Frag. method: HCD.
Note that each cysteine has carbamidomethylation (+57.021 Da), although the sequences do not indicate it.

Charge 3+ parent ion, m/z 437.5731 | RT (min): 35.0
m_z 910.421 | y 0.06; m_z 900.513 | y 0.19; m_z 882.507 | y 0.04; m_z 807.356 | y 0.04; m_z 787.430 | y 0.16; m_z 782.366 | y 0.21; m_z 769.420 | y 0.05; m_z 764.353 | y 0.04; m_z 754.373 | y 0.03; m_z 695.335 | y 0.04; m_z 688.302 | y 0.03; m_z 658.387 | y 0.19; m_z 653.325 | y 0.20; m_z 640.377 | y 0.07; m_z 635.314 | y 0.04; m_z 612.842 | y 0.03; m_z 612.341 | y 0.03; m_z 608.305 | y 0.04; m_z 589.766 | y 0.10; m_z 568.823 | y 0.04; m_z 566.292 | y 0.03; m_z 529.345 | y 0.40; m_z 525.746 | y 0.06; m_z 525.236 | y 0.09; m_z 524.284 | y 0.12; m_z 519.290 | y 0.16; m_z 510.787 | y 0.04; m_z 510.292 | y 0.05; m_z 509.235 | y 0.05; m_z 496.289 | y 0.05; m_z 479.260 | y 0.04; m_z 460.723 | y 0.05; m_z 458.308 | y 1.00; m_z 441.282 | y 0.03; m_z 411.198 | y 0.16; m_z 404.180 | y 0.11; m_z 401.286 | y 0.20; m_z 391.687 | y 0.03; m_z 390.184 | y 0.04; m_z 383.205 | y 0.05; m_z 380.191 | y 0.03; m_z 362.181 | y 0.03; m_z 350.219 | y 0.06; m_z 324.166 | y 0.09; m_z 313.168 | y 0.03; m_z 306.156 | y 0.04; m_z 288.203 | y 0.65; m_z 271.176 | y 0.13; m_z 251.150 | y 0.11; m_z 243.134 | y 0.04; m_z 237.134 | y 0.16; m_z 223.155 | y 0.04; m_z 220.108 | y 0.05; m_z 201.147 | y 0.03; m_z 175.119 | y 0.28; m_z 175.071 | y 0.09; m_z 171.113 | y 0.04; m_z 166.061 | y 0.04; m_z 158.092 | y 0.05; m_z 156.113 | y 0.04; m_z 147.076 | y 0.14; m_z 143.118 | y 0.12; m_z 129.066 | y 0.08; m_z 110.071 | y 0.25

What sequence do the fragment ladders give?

The precursor m/z of 437.5731 at charge 3+ translates to a neutral mass of 1309.697 Da.

y ions, from the C-terminus, starting at water plus a proton (19.018):
y1 175.119: +156.101 = R
y2 288.203: +113.084 = L/I
y3 401.286: +113.083 = L/I
y4 458.308: +57.022 = G
y5 529.345: +71.037 = A
y6 658.387: +129.042 = E
y7 787.430: +129.043 = E
y8 900.513: +113.083 = L/I
Intact peptide (MH+) less the final y ion: 410.19 = an unassigned stretch

b-ion series, N-terminus onward, starting at 1.007 (a proton):
b2 175.071: +174.064 = tentatively S + S
b4 411.198: +236.127 = a gap that fits H + V (order open)
b5 524.284: +113.086 = L/I
b6 653.325: +129.041 = E
b7 782.366: +129.041 = E
b? 910.421: +128.055 = a gap that fits Q, or A + G (order open)
From the last b ion up to MH+ less water: 382.27 = an unassigned stretch

Result: {174.064}{236.127}LEEAGLLR, incomplete where a mass is shown. L is written for L/I.

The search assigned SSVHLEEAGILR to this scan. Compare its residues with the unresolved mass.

SS accounts for the 174.064 gap (calc. 174.064).
VH accounts for the 236.127 gap (calc. 236.127).
Calculated mass 1309.699 Da; observed 1309.697 Da.

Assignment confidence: almost certain
Marked peaks: 175.119 [y1], 288.203 [y2], 401.286 [y3], 201.147 [y3++], 458.308 [y4], 529.345 [y5], 658.387 [y6], 787.430 [y7], 900.513 [y8], 519.290 [y9++], 568.823 [y10++], 612.341 [y11++], 175.071 [b2], 411.198 [b4], 524.284 [b5], 653.325 [b6], 782.366 [b7], 391.687 [b7++], 910.421 [b9], 158.092 [y1-NH3], 271.176 [y2-NH3], 441.282 [y4-NH3], 640.377 [y6-H2O], 769.420 [y7-H2O], 882.507 [y8-H2O], 635.314 [b6-H2O], 764.353 [b7-H2O], 147.076 [a2], 383.205 [a4], 496.289 [a5], 754.373 [a7], 129.066 [internal-AG], 143.118 [internal-GI-CO], 171.113 [internal-GI], 223.155 [internal-HL-CO], 237.134 [internal-VH], 243.134 [internal-LE], 251.150 [internal-HL], 306.156 [internal-SVH-H2O], 324.166 [internal-SVH], 350.219 [internal-VHL], 362.181 [internal-HLE-H2O], 380.191 [internal-HLE], 479.260 [internal-VHLE], 509.235 [internal-HLEE], 110.071 [imm H], 612.842 [y11++ 13C]